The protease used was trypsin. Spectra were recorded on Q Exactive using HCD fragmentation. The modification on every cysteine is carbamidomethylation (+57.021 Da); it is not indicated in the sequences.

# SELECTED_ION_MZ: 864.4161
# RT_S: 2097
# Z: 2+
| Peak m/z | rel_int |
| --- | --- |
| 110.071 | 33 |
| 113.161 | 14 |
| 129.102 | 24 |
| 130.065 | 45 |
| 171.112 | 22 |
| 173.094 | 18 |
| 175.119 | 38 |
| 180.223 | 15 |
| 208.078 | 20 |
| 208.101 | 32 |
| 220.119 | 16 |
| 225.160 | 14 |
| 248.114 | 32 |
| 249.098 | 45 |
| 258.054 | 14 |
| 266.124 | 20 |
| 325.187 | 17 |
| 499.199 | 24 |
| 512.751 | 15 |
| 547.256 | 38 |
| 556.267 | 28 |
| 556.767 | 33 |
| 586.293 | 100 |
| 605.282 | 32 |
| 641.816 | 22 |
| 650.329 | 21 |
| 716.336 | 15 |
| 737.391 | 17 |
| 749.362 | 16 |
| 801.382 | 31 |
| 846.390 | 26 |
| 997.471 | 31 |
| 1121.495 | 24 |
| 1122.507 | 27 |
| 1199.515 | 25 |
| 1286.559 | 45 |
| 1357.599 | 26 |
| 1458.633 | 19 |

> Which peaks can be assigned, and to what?
175.119 → y1 +R
586.293 → y5
749.362 → y6 +Y
997.471 → y8 +TF
1199.515 → y10 +SD
1286.559 → y11 +S
1357.599 → y12 +A
1458.633 → y13 +T
171.112 → b2 +IG

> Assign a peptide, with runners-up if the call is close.
IGVTASSDTFYPGQER (99%)

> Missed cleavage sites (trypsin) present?
None were missed.

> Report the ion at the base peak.
The signal at m/z 586.293 corresponds to y5, namely the last 5 residues (PGQER), charge 1+.